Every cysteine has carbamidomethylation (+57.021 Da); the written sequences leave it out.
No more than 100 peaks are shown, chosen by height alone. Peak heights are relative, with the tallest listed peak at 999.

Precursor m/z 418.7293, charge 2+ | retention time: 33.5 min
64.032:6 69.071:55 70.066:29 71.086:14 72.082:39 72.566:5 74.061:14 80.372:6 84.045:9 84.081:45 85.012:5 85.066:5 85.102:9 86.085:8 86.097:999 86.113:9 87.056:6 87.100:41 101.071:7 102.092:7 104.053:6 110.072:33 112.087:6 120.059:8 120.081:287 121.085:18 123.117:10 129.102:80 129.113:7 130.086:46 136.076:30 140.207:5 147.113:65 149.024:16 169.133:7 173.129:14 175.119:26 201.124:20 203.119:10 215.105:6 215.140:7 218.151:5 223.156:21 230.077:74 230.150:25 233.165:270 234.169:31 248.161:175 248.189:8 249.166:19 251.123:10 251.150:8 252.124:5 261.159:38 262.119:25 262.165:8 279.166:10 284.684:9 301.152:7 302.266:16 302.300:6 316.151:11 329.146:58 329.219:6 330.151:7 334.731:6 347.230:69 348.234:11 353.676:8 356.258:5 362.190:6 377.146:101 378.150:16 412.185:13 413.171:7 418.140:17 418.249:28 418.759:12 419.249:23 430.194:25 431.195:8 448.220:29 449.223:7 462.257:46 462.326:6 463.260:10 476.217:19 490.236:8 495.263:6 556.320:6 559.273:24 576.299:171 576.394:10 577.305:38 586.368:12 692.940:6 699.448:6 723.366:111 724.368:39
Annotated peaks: y1 147.113, y2 248.161, y3 347.230, y4 462.257, y5 576.299, y6 723.366, y6(2+) 362.190, b2 261.159, b4 490.236, y1-H2O 129.102, y1-NH3 130.086, y2-H2O 230.150, y3-H2O 329.219, y5-NH3 559.273, y6-NH3(2+) 353.676, a2 233.165, int VT-CO 173.129, int VT 201.124, int DV 215.105, int ND 230.077, int FN 262.119, int DVT 316.151, int NDV 329.146, int FND 377.146, int NDVT 430.194, int FNDV 476.217, imm. V 72.082, imm. T 74.061, imm. K-NH3 84.081, imm. L/I 86.097, imm. N 87.056, imm. F 120.081, imm. L/I 13C 87.100, imm. F 13C 121.085, a2 13C 234.169, y2 13C 249.166, b2 13C 262.165, int NDV 13C 330.151, y3 13C 348.234, int FND 13C 378.150, int NDVT 13C 431.195, y4 13C 463.260, y5 13C 577.305, y6 13C 724.368
Call: IFNDVTK
Confidence: confident, 99%
Chemical formula: C38H61N9O12
Calculated mass: 835.4440 Da
Precursor mass error: +0.1 ppm
Intensity explained: 83%
Backbone bonds with an ion: 6 of 6
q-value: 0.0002
Organism: Ectocarpus siliculosus
Observed mass: 835.444 Da
Residues the ladder does not order: none

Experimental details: The sample was prepared from Ectocarpus siliculosus. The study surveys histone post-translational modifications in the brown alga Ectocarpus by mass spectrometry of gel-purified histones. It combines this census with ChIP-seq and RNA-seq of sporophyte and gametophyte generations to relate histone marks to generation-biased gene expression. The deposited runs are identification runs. Histones acid-extracted from isolated nuclei, TCA-precipitated, separated on 14% SDS-PAGE; bands excised and digested with trypsin/LysC (or chymotrypsin, ArgC, elastase); nanoLC-MS/MS on Q Exactive HF-X or TripleTOF 6600, Mascot search. The sample: strain: Ec32; material: histones from isolated nuclei; extract: acid-extracted histones, SDS-PAGE gel band, protease digest. Proteins were subjected to digestion with trypsin. Fragmentation was carried out by HCD, with Q Exactive HF-X as the instrument.